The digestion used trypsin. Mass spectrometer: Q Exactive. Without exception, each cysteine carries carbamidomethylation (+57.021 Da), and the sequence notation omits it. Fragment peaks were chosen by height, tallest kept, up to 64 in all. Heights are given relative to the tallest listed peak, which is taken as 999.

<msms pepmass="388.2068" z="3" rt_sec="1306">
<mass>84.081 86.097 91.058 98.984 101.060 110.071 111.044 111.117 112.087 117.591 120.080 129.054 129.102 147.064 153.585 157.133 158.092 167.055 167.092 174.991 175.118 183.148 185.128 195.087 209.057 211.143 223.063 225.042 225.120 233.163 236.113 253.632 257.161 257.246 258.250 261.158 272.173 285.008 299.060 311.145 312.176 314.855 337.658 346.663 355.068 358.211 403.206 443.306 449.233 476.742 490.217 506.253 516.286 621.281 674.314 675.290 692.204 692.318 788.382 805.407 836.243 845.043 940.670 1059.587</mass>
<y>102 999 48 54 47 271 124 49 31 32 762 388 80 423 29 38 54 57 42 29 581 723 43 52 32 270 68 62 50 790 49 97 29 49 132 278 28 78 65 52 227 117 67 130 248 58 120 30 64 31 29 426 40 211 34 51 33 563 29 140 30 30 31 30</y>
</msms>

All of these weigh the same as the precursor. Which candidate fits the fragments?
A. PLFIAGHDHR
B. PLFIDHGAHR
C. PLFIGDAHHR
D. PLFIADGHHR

D, which is PLFIADGHHR.

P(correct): 99%
Peak assignments: 175.118 y1 | 312.176 y2 | 449.233 y3 | 225.120 y3^2 | 506.253 y4 | 253.632 y4^2 | 621.281 y5 | 311.145 y5^2 | 692.318 y6 | 346.663 y6^2 | 805.407 y7 | 403.206 y7^2 | 476.742 y8^2 | 211.143 b2 | 358.211 b3 | 158.092 y1-NH3 | 674.314 y6-H2O | 675.290 y6-NH3 | 337.658 y6-H2O^2 | 788.382 y7-NH3 | 183.148 a2 | 157.133 int. IA-CO | 167.092 int. GH-CO | 185.128 int. IA | 195.087 int. GH | 233.163 int. LF-CO | 261.158 int. LF | 86.097 immonium L/I | 110.071 immonium H | 112.087 immonium R-NH3 | 120.080 immonium F